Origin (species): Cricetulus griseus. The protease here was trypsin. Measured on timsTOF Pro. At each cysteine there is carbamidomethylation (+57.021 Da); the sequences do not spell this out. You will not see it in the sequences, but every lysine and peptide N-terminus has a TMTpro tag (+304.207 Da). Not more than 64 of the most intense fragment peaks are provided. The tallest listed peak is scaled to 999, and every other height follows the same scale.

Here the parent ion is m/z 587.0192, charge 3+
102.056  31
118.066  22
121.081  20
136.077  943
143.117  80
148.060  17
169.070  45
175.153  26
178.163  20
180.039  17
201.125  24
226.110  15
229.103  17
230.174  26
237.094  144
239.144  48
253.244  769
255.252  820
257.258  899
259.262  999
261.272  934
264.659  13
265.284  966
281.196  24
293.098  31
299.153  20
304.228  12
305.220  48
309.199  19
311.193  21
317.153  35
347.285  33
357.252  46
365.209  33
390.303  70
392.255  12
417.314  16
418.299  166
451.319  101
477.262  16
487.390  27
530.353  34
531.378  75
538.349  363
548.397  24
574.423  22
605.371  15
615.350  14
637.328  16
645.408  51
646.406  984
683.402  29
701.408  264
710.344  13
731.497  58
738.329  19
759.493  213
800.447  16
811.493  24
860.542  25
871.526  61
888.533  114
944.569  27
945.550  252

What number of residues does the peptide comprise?
The peptide has 10 residues.

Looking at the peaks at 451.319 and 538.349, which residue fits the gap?
The difference is 87.030, which corresponds to serine (S), residue mass 87.032.

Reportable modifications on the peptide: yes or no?
Nope.

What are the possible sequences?
LLDIEGLYSK 0.99

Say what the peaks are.
451.32: y1 | 538.35: y2 | 701.41: y3 | 871.53: y5 | 418.30: b1 | 531.38: b2 | 646.41: b3 | 759.49: b4 | 888.53: b5 | 945.55: b6 | 683.40: y3-H2O | 390.30: a1 | 731.50: a4 | 860.54: a5 | 102.06: imm E | 136.08: imm Y

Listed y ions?
y1, y2, y3 and y5.

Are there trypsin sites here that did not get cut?
Missed sites: 0.

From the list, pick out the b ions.
b1, b2, b3, b4, b5 and b6.

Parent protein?
Nucleoporin 205 (Nup205, A0A8C2QIQ7), residues 2021 to 2030; it is shared, with other genes numbering 1.